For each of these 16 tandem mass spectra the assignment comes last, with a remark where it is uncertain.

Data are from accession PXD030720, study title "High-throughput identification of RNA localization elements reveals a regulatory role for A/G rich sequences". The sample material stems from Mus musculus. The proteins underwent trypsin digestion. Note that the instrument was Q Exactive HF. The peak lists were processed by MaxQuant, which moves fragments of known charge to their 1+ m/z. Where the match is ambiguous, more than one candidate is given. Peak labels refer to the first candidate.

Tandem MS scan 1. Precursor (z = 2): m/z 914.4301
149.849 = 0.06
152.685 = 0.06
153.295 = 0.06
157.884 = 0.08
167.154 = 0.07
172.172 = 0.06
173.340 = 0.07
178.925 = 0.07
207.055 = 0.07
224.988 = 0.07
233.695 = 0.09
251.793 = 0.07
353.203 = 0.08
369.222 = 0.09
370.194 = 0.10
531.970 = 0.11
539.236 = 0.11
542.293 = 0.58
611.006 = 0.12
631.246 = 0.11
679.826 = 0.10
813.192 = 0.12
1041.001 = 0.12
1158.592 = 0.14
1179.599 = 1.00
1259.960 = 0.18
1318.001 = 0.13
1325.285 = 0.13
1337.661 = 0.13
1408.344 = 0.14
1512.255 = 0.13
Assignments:
542.293: y_5
631.246: b_8-H2O
1179.599: y_12
1337.661: y_14
Rank 1: GSASGMGTPATAEPAPPSNK (60%)

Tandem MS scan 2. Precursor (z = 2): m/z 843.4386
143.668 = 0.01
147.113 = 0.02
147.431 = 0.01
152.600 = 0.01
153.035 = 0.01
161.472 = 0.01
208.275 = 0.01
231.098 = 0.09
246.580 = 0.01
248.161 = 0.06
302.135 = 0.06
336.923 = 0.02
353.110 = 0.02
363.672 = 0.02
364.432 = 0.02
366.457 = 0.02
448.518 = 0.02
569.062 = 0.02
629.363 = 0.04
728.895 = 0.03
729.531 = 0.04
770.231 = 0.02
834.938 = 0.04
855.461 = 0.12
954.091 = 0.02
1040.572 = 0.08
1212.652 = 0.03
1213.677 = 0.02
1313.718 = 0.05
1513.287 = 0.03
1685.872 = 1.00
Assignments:
147.113: y_1
231.098: b_2
248.161: y_2
302.135: b_3
629.363: y_6
855.461: y_8
1040.572: y_10
1212.652: y_12
1313.718: y_13
1685.872: precursor
Rank 1: TEAATTAGKPEPNAVTK (99%)
Mass error: -0.3 ppm
Matched intensity: 78%
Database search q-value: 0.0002
Protein's organism: Mus musculus
Stretches of unproven order: T1-E2, T6-A7, G8-K9, P10-E11, P12-V15

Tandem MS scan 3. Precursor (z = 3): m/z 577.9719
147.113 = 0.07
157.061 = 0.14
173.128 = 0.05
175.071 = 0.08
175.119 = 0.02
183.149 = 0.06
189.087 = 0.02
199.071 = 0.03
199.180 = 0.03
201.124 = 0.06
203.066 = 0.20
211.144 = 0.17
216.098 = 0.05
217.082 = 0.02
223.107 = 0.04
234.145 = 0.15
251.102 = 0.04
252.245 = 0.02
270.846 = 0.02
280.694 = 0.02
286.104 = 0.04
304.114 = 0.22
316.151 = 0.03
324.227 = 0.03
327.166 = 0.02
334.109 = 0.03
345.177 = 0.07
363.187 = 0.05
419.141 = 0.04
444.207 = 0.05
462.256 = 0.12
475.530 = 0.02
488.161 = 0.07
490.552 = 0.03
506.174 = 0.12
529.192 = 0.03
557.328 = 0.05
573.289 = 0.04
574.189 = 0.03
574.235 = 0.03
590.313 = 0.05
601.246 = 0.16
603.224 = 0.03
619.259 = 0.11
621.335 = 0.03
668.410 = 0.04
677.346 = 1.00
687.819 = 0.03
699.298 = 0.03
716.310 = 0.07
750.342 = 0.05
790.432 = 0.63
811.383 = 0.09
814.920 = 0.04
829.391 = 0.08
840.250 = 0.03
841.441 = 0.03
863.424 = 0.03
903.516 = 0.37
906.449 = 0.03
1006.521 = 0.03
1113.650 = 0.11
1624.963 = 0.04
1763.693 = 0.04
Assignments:
147.113: y_1
173.128: internal LS-CO
175.071: a_2
183.149: internal IP-CO
189.087: internal TS
199.071: internal DT-H2O
201.124: internal LS
203.066: b_2
211.144: internal IP
216.098: internal SQ
217.082: internal DT
234.145: y_2
286.104: b_3-H2O
304.114: b_3
316.151: internal SDI
324.227: internal IPL
345.177: y_3-H2O
363.187: y_3
419.141: internal DTSD
444.207: internal SQVE
462.256: y_4
488.161: b_5-H2O
506.174: b_5
557.328: y_10++
573.289: y_5-NH3
590.313: y_5
601.246: b_6-H2O
619.259: b_6
677.346: y_6
716.310: b_7
790.432: y_7
811.383: b_8-H2O
829.391: b_8
903.516: y_8
1113.650: y_10
Rank 1: SDTSDIPLLLSQVESK (99%)
Mass error: +0.0 ppm
Matched intensity: 82%
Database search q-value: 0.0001
Protein's organism: Mus musculus
Stretches of unproven order: S1-D2, S4-D5

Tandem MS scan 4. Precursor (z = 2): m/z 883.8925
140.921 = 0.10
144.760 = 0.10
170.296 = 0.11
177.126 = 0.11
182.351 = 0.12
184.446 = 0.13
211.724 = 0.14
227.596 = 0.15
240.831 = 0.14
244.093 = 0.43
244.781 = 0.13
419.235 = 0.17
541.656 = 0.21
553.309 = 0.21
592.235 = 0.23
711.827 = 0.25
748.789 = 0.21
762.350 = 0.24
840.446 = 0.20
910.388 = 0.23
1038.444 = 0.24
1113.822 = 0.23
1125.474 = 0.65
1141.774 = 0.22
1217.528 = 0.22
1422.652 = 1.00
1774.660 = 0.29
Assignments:
244.093: b_2
711.827: y_15++
762.350: y_16++
910.388: y_9
1038.444: y_11
1125.474: y_12
1422.652: y_15
Rank 1: NETPTVSGATSDNGSSSR (90%)
Mass error: -0.6 ppm
Matched intensity: 47%
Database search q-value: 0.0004
Protein's organism: Mus musculus
Stretches of unproven order: N1-E2, P4-V6, G8-A9, T10-R18

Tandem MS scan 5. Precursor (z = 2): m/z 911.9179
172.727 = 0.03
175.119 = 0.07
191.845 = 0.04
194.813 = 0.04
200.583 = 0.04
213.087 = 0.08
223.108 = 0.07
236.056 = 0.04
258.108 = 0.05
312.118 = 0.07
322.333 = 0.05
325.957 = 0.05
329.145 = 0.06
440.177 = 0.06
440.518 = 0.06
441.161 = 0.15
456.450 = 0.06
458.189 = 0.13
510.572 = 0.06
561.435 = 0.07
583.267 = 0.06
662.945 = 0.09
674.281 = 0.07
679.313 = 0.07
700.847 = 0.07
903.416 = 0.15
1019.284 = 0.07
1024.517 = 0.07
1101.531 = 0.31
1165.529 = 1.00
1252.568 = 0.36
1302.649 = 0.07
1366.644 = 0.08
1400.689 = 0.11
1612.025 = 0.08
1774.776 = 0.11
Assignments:
175.119: y_1
258.108: b_2
312.118: b_3-NH3
329.145: b_3
440.177: b_4-H2O
441.161: b_4-NH3
458.189: b_4
583.267: y_10++
679.313: y_6
1101.531: y_10-CH4SO
1165.529: y_10
1252.568: y_11
Rank 1: QEAELSPEM[+15.9949]ISSGSWR (90%)
Mass error: +0.5 ppm
Matched intensity: 59%
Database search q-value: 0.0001
Protein's organism: Mus musculus
Stretches of unproven order: Q1-E2, P7-I10, S11-W15

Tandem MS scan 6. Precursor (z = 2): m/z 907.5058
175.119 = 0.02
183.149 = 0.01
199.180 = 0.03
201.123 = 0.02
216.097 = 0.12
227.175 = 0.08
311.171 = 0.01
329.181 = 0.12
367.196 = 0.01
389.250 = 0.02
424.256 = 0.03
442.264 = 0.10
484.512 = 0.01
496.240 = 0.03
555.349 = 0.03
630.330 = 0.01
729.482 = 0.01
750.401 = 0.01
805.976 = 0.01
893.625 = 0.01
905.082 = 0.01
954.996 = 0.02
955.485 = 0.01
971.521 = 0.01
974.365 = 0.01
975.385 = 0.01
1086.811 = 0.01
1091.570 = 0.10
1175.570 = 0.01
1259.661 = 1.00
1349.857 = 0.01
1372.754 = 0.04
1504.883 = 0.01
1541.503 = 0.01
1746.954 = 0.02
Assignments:
175.119: y_1
199.180: a_2
201.123: internal IS
216.097: internal SQ
227.175: b_2
311.171: internal ISQ-H2O
329.181: internal ISQ
389.250: y_3
424.256: b_4-H2O
442.264: b_4
555.349: b_5
630.330: y_11++
1091.570: y_9
1259.661: y_11
1372.754: y_12
Rank 1: IISQLPAPALEYETLR (90%)
Mass error: -0.8 ppm
Matched intensity: 86%
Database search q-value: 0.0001
Protein's organism: Mus musculus
Stretches of unproven order: S3-Q4, P6-A7, P8-E13, T14-L15

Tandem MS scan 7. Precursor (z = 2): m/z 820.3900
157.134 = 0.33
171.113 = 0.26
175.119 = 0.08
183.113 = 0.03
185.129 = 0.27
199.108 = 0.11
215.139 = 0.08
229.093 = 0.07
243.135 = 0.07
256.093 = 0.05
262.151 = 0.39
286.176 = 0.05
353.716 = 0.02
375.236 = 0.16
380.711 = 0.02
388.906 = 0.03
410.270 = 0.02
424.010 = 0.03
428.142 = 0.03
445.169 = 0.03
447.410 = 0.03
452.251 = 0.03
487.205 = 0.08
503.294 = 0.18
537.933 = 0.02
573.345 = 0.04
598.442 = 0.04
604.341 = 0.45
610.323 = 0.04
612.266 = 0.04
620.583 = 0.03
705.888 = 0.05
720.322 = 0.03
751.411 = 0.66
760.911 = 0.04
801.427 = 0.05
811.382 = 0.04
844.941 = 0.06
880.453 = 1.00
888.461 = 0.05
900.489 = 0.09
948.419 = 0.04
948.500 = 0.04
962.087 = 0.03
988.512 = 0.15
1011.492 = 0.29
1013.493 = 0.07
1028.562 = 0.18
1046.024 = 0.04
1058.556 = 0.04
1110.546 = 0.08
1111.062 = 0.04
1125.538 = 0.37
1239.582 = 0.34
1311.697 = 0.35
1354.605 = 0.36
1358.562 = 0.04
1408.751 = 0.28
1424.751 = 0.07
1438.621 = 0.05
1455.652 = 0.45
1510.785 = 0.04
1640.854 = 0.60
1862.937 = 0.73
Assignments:
157.134: a_2
175.119: y_1
185.129: b_2
215.139: internal LT
229.093: internal NN
262.151: y_2
286.176: b_3
375.236: y_3
445.169: internal TDNN
503.294: y_4
604.341: y_5
612.266: b_6-NH3
751.411: y_6
811.382: precursor-H2O++
880.453: y_7
1011.492: y_8
1125.538: y_9
1239.582: y_10
1354.605: y_11
1438.621: y_12-NH3
1455.652: y_12
Rank 1: ALTDNNMEFTQISR (99%)
Mass error: -1.1 ppm
Matched intensity: 58%
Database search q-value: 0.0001
Protein's organism: Mus musculus
Stretches of unproven order: A1-L2

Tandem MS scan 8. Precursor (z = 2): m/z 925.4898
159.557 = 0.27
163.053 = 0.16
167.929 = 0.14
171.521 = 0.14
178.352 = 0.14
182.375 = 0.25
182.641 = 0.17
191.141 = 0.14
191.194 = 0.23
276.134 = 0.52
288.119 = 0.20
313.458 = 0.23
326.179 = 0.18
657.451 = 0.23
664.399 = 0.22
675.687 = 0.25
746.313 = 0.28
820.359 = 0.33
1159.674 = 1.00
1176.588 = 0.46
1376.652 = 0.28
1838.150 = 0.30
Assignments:
276.134: b_2
1159.674: y_11
Rank 1: FQNTEAGSPTIMLLSLK (60%)

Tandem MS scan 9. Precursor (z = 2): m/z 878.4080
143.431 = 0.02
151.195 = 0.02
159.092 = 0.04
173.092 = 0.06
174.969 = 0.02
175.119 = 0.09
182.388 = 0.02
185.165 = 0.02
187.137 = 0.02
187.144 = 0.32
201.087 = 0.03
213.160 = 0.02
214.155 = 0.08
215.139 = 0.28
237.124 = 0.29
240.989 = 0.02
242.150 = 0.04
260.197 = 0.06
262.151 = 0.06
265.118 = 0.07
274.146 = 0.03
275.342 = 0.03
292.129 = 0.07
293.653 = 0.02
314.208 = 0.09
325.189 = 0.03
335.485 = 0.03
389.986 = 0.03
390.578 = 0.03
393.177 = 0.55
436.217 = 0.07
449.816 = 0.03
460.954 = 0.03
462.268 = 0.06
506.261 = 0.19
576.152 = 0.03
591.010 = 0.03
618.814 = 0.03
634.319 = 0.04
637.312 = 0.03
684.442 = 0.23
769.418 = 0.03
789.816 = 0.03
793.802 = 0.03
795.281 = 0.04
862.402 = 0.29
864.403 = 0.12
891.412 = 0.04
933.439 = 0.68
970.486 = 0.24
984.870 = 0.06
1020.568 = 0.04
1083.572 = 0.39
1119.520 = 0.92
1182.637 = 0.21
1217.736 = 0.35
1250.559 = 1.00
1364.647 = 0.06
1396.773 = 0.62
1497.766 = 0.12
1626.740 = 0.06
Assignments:
159.092: immonium W
175.119: y_1
214.155: internal QI-CO
237.124: a_2
242.150: internal QI
262.151: y_2
265.118: b_2
292.129: internal YQ
393.177: b_3
462.268: y_4
506.261: b_4
634.319: y_6
862.402: y_8
933.439: y_9
1119.520: y_10
1250.559: y_11
Rank 1: TYQIMWANNGDSISR (99%)
Mass error: -1.8 ppm
Matched intensity: 52%
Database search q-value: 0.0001
Protein's organism: Mus musculus
Stretches of unproven order: T1-Y2, G10-D11, S12-I13

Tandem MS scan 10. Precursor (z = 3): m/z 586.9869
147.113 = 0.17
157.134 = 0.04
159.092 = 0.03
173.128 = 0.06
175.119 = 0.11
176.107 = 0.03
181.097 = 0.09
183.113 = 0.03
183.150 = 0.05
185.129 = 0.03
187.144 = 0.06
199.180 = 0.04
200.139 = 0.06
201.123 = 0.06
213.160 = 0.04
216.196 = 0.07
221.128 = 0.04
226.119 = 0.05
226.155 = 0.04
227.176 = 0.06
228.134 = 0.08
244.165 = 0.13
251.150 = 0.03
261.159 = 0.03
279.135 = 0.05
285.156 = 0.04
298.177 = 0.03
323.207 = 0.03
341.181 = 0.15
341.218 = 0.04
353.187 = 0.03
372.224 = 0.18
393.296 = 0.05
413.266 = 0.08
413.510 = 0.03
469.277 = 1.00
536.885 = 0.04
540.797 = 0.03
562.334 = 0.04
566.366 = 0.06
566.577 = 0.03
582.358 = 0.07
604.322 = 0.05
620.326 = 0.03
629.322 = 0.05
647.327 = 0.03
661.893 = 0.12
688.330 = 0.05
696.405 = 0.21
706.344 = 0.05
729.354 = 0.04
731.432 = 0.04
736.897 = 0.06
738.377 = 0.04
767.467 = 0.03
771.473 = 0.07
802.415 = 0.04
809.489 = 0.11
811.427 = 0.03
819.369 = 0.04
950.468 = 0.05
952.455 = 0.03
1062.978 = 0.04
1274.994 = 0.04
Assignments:
147.113: y_1
157.134: internal LA-CO
185.129: internal LA
199.180: internal LL-CO
200.139: internal LN-CO
221.128: a_2
226.119: internal PQ
227.176: internal LL
228.134: internal LN
341.218: internal LLN
372.224: y_3
469.277: y_4
582.358: y_5
688.330: b_7-H2O
696.405: y_6
706.344: b_7
809.489: y_7
819.369: b_8-H2O
950.468: b_9
Rank 1: FTGDTLAMLLNIPPQK (90%)
Mass error: +0.2 ppm
Matched intensity: 51%
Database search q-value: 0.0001
Protein's organism: Mus musculus
Stretches of unproven order: F1-A7, M8-L9, P14-Q15

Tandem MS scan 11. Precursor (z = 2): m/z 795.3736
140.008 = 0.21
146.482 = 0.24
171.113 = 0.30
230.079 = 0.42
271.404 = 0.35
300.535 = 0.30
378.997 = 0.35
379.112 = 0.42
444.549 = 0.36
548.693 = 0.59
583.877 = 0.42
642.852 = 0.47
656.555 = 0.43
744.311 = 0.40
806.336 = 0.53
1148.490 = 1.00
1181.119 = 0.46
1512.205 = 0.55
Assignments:
171.113: b_2
1148.490: y_9
Rank 1: VAASLSQQENEEER (60%)

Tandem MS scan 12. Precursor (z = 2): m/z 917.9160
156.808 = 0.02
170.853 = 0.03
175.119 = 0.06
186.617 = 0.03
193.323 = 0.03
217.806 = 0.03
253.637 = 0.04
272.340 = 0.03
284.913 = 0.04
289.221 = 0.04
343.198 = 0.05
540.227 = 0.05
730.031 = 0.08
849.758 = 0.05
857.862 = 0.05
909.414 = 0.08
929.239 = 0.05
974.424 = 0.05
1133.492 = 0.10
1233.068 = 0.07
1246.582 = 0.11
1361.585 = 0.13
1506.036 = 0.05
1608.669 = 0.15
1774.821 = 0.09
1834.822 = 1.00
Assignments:
175.119: y_1
343.198: b_3
909.414: precursor-NH3++
1133.492: y_8
1246.582: y_9
1361.585: y_10
1834.822: precursor
Rank 1: VKDMDLWEQQEEER (90%)
Mass error: -1.6 ppm
Matched intensity: 61%
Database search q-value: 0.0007
Protein's organism: Mus musculus
Stretches of unproven order: V1-D3, W7-E13

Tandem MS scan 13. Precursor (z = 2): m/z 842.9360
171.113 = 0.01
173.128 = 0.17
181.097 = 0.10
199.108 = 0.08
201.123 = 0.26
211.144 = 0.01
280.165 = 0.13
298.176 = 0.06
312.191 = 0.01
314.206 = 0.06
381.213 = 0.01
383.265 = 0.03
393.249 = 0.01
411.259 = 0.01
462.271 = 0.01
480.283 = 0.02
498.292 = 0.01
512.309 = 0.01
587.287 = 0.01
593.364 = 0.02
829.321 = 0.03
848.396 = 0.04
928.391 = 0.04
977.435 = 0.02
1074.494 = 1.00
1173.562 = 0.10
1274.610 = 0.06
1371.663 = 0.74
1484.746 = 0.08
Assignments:
171.113: internal PT-CO
173.128: a_2
181.097: internal PT-H2O
199.108: internal PT
201.123: b_2
211.144: internal LP
280.165: internal PTV-H2O
298.176: internal PTV
312.191: internal LPT
314.206: b_3
383.265: a_4
393.249: b_4-H2O
411.259: b_4
512.309: b_5
587.287: y_10++
593.364: b_6-H2O
848.396: y_7
977.435: y_8
1074.494: y_9
1173.562: y_10
1274.610: y_11
1371.663: y_12
1484.746: y_13
Rank 1: TVLPTVPESQEEEVK (99%)
Mass error: +0.4 ppm
Matched intensity: 96%
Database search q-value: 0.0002
Protein's organism: Mus musculus
Stretches of unproven order: T1-V2, S9-K15

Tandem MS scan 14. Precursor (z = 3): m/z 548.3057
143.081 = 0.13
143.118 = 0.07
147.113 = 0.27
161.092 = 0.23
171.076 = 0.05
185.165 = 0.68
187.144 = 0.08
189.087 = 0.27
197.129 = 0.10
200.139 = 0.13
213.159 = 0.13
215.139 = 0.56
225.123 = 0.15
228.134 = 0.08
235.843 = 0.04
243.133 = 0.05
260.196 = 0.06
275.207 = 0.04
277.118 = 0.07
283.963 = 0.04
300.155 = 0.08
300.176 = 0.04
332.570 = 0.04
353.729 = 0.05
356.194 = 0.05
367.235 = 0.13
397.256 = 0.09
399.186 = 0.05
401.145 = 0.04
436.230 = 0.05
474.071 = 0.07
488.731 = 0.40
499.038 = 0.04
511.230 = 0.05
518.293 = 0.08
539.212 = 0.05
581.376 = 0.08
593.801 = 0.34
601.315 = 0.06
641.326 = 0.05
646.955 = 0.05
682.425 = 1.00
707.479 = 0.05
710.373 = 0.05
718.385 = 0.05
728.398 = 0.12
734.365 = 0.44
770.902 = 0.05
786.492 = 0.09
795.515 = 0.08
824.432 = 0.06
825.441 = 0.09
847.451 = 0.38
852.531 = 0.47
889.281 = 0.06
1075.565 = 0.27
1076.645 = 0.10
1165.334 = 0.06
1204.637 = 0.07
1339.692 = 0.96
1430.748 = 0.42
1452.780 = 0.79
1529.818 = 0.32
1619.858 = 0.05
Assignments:
147.113: y_1
185.165: a_2
213.159: b_2
275.207: y_2
356.194: internal NLQ
518.293: y_4
593.801: y_10-NH3++
734.365: y_6
847.451: y_7
1075.565: y_9
1430.748: y_12
1529.818: y_13
Rank 1: IVNLQEVLSENEKK (99%)
Mass error: +0.9 ppm
Matched intensity: 31%
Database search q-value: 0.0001
Protein's organism: Mus musculus
Stretches of unproven order: N3-Q5, E6-V7, S9-E10, N11-E12

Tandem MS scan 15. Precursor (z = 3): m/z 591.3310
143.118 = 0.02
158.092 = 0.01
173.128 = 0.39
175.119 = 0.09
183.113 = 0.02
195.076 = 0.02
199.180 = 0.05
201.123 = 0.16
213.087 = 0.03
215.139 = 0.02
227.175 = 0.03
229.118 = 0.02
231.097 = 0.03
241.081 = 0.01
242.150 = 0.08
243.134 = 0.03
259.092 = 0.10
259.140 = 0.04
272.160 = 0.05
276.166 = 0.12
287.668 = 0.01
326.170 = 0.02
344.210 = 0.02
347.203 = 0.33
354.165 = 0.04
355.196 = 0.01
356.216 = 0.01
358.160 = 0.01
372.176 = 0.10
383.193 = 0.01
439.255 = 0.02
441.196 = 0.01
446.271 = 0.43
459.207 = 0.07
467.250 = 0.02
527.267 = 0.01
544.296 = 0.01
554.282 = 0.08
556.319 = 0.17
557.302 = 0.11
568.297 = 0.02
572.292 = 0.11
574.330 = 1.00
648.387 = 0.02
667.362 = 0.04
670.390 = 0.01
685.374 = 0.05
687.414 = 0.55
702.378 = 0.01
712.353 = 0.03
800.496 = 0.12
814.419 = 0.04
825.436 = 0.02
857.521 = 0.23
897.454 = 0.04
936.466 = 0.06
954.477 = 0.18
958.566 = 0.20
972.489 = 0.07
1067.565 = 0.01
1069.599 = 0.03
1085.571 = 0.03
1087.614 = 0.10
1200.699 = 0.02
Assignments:
158.092: y_1-NH3
173.128: a_2
175.119: y_1
183.113: b_2-H2O
199.180: internal LL-CO
201.123: b_2
213.087: internal ET-H2O
215.139: internal EL-CO
227.175: internal LL
229.118: internal VE
231.097: internal ET
241.081: internal EE-H2O
242.150: internal IQ
243.134: internal EL
259.092: internal EE
259.140: y_2-NH3
272.160: internal TGL
276.166: y_2
287.668: y_5++
344.210: y_6++
347.203: y_3
354.165: internal EEL-H2O
356.216: internal ELL
358.160: internal VEE
372.176: internal EEL
441.196: b_4-H2O
446.271: y_4
459.207: b_4
544.296: a_5
554.282: b_5-H2O
556.319: y_5-H2O
557.302: y_5-NH3
572.292: b_5
574.330: y_5
648.387: y_12-H2O++
667.362: b_6-H2O
670.390: y_6-NH3
685.374: b_6
687.414: y_6
800.496: y_7
814.419: b_7
857.521: y_8
897.454: b_8-H2O
954.477: b_9-H2O
958.566: y_9
972.489: b_9
1067.565: b_10-H2O
1069.599: y_10-H2O
1085.571: b_10
1087.614: y_10
1200.699: y_11
Rank 1: TVEELLETGLIQVATR (99%)
Mass error: -0.9 ppm
Matched intensity: 95%
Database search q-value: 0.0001
Protein's organism: Mus musculus
Stretches of unproven order: T1-V2

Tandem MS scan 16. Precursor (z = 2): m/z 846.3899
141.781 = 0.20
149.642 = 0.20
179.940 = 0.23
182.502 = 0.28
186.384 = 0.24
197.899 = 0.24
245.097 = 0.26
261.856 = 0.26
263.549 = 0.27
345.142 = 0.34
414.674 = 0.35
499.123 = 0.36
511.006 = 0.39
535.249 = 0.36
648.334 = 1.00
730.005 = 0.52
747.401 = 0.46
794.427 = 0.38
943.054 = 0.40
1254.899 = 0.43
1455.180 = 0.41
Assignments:
345.142: b_3
535.249: y_5
648.334: y_6
747.401: y_7
Rank 1: SQEEEQDVVLSSEGR (90%)
Mass error: +0.4 ppm
Matched intensity: 29%
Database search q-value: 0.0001
Protein's organism: Mus musculus
Stretches of unproven order: S1-E3, E4-V8, S11-R15